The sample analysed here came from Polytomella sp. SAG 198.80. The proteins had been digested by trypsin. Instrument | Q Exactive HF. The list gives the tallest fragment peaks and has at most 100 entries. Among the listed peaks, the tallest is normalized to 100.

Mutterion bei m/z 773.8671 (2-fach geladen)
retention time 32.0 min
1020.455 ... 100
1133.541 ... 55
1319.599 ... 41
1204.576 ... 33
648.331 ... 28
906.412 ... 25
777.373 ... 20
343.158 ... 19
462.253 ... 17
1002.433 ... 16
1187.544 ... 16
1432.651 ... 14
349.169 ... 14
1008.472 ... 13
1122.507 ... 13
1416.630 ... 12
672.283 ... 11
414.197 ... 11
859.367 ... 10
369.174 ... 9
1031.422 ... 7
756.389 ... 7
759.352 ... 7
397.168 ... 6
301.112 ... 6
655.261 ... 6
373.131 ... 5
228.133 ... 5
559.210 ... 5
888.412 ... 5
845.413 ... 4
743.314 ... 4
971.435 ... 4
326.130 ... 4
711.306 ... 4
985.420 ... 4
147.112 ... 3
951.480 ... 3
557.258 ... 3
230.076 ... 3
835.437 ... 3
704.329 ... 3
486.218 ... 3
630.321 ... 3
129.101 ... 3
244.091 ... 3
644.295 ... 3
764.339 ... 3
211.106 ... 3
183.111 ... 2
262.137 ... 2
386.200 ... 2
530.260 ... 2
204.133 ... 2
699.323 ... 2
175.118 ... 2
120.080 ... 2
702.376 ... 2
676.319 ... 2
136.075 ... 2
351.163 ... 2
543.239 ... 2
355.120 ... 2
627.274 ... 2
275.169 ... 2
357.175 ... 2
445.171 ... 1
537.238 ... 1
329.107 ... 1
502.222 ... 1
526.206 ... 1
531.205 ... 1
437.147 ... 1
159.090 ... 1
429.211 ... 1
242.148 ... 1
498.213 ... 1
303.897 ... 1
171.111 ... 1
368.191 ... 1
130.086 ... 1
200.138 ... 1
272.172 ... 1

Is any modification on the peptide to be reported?
No, none.

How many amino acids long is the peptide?
It contains 13 residues.

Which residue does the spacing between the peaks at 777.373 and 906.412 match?
Gap 129.039: glutamate (E), residue mass 129.043.

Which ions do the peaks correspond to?
mz,ion
147.112,y1
262.137,y2
349.169,y3
462.253,y4
648.331,y5
777.373,y6
906.412,y7
1020.455,y8
1133.541,y9
1204.576,y10
1319.599,y11
228.133,b2
343.158,b3
414.197,b4
129.101,y1-H2O
130.086,y1-NH3
630.321,y5-H2O
502.222,y8-NH3++
1187.544,y10-NH3
1416.630,y12-NH3
211.106,b2-NH3
326.130,b3-NH3
397.168,b4-NH3
200.138,a2
386.200,a4
230.076,internal-ND
244.091,internal-NE
301.112,internal-NDA
355.120,internal-NEE-H2O
357.175,internal-INE
373.131,internal-NEE
429.211,internal-EWL
445.171,internal-EEW
486.218,internal-INEE
559.210,internal-NEEW
159.090,immonium W

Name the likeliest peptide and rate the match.
LNDAINEEWLSDK
Match confidence: very strong, 99%

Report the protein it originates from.
4Fe-4S Mo/W bis-MGD-type domain-containing protein (PPAR00522_LOCUS2517, A0A7S0YAQ0, Polytomella parva), residues 14 to 26.